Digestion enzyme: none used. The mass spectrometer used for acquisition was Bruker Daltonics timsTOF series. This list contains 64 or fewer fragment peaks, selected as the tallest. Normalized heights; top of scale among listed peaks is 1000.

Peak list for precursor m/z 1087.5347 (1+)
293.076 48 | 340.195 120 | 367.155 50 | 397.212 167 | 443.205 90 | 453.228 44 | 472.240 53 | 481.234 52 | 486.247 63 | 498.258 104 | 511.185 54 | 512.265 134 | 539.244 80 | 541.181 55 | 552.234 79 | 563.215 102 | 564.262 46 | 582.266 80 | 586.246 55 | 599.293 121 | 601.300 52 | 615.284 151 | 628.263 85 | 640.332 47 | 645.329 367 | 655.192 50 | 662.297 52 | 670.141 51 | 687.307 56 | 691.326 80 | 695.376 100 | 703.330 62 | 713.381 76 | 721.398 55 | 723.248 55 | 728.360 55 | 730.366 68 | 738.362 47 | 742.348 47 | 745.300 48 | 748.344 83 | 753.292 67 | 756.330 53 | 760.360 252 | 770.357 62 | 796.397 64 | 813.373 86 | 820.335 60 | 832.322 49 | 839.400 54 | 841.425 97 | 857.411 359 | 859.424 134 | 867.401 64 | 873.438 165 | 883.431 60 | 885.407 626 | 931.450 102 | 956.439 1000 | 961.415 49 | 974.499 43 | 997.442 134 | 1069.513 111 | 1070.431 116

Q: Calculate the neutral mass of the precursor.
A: It is 1086.527 Da, since (m/z − 1.00728) × 1 gives that value.

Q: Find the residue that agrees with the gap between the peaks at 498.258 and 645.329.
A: Spacing 147.071 -> phenylalanine (F), residue mass 147.068.

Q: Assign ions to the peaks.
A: 340.195 is y3, 397.212 is y4, 498.258 is y5, 645.329 is y6, 760.360 is y7, 873.438 is y8, 443.205 is b4, 691.326 is b6, 748.344 is b7, 885.407 is b8, 956.439 is b9, 742.348 is y7-H2O, 867.401 is b8-H2O, 857.411 is a8, 1069.513 is parent-H2O

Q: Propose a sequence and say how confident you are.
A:
1) DVIDFTGHAL (confidence 99%)

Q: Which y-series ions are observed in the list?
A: y3, y4, y5, y6, y7 and y8.

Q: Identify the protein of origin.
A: Rab GDP dissociation inhibitor alpha (GDI1, P31150), residues 180 to 189; number of other genes with the same peptide: 1.